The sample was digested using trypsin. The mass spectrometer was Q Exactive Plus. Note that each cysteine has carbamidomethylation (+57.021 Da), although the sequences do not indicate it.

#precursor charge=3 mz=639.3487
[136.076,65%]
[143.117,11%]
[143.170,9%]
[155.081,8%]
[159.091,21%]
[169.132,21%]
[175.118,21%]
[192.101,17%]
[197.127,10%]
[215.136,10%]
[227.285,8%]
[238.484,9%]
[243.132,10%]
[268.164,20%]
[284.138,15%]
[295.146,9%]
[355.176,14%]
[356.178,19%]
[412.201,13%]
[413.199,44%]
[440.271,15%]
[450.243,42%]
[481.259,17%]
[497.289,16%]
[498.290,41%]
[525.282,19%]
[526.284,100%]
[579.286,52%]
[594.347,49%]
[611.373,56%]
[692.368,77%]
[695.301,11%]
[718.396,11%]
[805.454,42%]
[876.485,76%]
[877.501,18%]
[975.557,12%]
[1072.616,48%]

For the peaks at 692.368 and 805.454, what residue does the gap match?
gap=113.086; residue=leucine or isoleucine (L/I); residue mass=113.084

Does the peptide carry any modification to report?
None to report.

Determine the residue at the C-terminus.
The residue is arginine (R).

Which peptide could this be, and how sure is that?
1. YTALTFFPVAILEQFR | secure

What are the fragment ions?
136.076  Imm-Y
169.132  internal-PV-CO
175.118  y1
197.127  internal-PV
215.136  internal-LT
243.132  internal-LE
268.164  internal-PVA
450.243  y3
579.286  y4
692.368  y5
805.454  y6
876.485  y7
975.557  y8
1072.616  y9

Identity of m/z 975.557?
That's y8 at m/z 975.557, in other words the last 8 residues (VAILEQFR), charge 1+.

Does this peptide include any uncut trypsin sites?
No.

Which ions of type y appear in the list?
y1, y3, y4, y5, y6, y7, y8 and y9.